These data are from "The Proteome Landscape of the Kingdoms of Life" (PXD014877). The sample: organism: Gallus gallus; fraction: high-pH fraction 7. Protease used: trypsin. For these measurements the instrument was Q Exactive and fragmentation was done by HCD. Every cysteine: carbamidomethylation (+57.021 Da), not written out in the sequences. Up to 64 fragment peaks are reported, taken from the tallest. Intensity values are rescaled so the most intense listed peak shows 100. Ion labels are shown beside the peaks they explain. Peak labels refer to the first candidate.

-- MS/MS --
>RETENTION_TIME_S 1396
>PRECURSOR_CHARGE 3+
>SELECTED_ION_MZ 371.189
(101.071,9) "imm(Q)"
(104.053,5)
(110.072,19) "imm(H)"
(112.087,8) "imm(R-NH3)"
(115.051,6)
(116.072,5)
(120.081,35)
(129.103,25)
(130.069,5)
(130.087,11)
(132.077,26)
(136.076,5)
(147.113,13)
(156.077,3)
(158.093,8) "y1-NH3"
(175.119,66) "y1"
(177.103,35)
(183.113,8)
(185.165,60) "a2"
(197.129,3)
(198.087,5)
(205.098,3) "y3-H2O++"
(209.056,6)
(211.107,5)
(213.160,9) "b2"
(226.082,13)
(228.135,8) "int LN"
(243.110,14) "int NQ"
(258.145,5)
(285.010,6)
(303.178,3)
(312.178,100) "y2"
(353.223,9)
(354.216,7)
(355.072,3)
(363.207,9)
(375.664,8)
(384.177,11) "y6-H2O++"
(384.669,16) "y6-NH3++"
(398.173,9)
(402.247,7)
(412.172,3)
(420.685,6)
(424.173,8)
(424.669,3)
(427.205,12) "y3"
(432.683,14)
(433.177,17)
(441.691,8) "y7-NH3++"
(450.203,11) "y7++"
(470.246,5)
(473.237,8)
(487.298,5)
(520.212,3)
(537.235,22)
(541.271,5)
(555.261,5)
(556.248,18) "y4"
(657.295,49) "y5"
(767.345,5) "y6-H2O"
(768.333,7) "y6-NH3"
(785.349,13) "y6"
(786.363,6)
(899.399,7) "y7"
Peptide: VLNQTEDHR
Chance of being right: 99%
Other possibilities: n/a
Modified residues: none; Share of listed intensity explained: 54%; Backbone bonds with an ion: 7 of 8; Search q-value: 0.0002; Precursor neutral mass: 1110.545 Da; Order not shown by the fragments: V1-L2